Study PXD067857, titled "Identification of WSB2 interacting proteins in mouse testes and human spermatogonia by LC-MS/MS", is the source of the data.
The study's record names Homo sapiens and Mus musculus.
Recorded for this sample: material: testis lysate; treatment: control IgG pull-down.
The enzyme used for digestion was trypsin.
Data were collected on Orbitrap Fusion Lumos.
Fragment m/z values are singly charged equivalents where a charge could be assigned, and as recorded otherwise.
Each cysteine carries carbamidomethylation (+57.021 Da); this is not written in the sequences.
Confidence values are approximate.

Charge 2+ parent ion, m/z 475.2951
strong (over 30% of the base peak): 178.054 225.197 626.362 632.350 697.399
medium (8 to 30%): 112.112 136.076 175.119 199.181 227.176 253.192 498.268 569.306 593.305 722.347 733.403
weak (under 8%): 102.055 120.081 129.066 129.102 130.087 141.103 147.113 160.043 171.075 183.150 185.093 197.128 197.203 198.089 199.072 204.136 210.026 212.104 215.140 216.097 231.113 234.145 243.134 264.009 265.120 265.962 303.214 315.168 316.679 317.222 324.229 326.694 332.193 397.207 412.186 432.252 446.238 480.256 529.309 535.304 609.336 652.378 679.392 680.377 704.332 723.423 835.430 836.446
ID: ILPPEPRK (0.95)
Mods: none
Monoisotopic mass: 948.5757 Da
Precursor mass error: -0.0 ppm
Explained intensity: 20%
Cleavages seen: 5 of 7
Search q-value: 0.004
Protein match: Capping protein inhibiting regulator of actin like (Cracdl, E9Q3M9)
Location: 1003-1010
Protein's organism: Mus musculus
Observed mass: 948.576 Da
Order not shown by the fragments: E5-P6
Fragment annotation:
m/z 102.055: imm E
m/z 129.102: y1-H2O
m/z 130.087: y1-NH3
m/z 147.113: y1
m/z 199.181: a2
m/z 227.176: b2
m/z 303.214: y2
m/z 324.229: b3
m/z 529.309: y4
m/z 609.336: y5-NH3
m/z 626.362: y5
m/z 723.423: y6